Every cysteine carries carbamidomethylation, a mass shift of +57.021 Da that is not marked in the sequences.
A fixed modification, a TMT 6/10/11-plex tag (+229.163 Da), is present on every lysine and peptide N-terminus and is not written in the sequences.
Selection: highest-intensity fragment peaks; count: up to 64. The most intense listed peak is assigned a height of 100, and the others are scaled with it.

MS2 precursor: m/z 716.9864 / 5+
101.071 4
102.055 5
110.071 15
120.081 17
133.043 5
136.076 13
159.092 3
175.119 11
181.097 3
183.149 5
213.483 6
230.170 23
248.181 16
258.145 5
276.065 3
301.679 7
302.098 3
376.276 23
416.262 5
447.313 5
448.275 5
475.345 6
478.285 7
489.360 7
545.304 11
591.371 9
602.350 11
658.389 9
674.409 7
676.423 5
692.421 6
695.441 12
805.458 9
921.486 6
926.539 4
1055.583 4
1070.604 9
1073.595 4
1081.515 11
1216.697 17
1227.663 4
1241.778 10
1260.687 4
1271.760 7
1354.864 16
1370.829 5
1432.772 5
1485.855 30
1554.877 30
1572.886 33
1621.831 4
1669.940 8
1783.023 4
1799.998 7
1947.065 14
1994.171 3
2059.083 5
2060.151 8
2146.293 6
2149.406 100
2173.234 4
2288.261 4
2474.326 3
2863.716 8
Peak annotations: 376.276 is y1; 695.441 is y3; 1799.998 is y10; 1947.065 is y11; 2060.151 is y12; 2173.234 is y13; 2288.261 is y14; 2474.326 is y16; 478.285 is b2; 591.371 is b3; 692.421 is b4; 674.409 is b4-H2O; 302.098 is internal DAD; 101.071 is imm. Q; 102.055 is imm. E; 110.071 is imm. H; 120.081 is imm. F; 136.076 is imm. Y; 230.170 is cleaved tag
Candidate: FTLTQSEADADILFNFSHFKDYRK [very likely]
Modifications: only the fixed ones
Calculated monoisotopic mass: 3579.8971 Da
Share of listed intensity explained: 28%
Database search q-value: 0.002
Measured neutral mass: 3579.896 Da
Order taken from the database: F1-T2, Q5-A8, D9-A10, N15-D21, Y22-R23

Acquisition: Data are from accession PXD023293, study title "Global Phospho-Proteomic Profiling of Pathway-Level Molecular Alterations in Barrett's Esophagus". The sample material stems from Homo sapiens. Conditions of this sample: material: esophageal biopsy; multiplexed: Barrett's esophagus, paired adjacent normal and non-Barrett's control biopsies. Proteolysis: trypsin. Instrument | Q Exactive HF-X. Fragment m/z values are singly charged equivalents where a charge could be assigned, and as recorded otherwise.